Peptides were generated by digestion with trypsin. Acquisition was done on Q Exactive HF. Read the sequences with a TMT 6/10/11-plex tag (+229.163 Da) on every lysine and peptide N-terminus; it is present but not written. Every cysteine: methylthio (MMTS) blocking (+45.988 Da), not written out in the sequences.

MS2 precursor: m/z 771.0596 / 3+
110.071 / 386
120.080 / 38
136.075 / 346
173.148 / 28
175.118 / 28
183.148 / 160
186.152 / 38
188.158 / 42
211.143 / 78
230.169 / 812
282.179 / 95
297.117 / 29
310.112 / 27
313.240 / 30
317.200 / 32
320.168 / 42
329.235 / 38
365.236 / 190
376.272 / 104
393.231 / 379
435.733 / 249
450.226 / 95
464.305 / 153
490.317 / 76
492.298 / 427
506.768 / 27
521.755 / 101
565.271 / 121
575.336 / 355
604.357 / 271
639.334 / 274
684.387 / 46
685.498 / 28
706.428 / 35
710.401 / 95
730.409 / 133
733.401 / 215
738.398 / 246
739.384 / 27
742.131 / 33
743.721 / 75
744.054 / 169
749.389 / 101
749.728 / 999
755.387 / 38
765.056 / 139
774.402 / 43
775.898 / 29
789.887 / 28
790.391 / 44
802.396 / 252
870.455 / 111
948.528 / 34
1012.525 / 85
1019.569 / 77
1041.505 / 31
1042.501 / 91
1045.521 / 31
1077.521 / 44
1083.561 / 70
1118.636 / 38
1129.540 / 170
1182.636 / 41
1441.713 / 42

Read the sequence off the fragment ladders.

Precursor at m/z 771.0596 and 3+, hence neutral mass 2310.157 Da.

Series: y; read from: C-terminus; start: water plus a proton (19.018):
y1 376.272: +357.254 = K(+229.16)
y2 490.317: +114.045 = N
y3 604.357: +114.040 = N
y4 733.401: +129.044 = E
y5 870.455: +137.054 = H
y7 1042.501: +172.046 = a gap that may be D + G (this step gives no order)
y8 1129.540: +87.039 = S
From: last y ion; to: whole peptide (MH+); difference: 1181.62 = residues left unassigned

The b-ion series, read from the N-terminus, with a start of 1.007 (one proton):
b1 393.231: +392.224 = Y with the terminal +229.16
b2 492.298: +99.067 = V
b3 639.334: +147.036 = M(+15.99)
b4 802.396: +163.062 = Y
b6 1012.525: +210.129 = a gap that may be L/I + P (this step gives no order)
b7 1083.561: +71.036 = A
b8 1182.636: +99.075 = V
b ion 1441.713: +259.077 = residues left unassigned

Combined: YVM(ox)Y[210.129]AVS[172.046]HENNK. These steps give only the mass of each gap.

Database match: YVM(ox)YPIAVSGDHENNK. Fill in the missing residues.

210.129: PI, 210.137 by calculation
172.046: GD, 172.048 by calculation
Calculated mass 2310.172 Da; observed 2310.157 Da.

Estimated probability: 99%
Matched peaks:
H immonium 110.071
Y immonium 136.075
internal PI-CO 183.148
internal PI 211.143
whole tag 230.169
internal PIA 282.179
internal GDH 310.112
a1 365.236
y1 376.272
b1 393.231
y5^2+ 435.733
a2 464.305
y2 490.317
b2 492.298
y7^2+ 521.755
y8^2+ 565.271
b3-CH4SO 575.336
y3 604.357
b3 639.334
y4 733.401
b4-CH4SO 738.398
p-CH4SO^3+ 749.728
y12^2+ 755.387
p-H2O^3+ 765.056
a4 774.402
b12^2+ 789.887
b12^2+ isotope 790.391
b4 802.396
y5 870.455
b6-CH4SO 948.528
b6 1012.525
b7-CH4SO 1019.569
y7 1042.501
b7 1083.561
b8-CH4SO 1118.636
y8 1129.540
b8 1182.636
b11 1441.713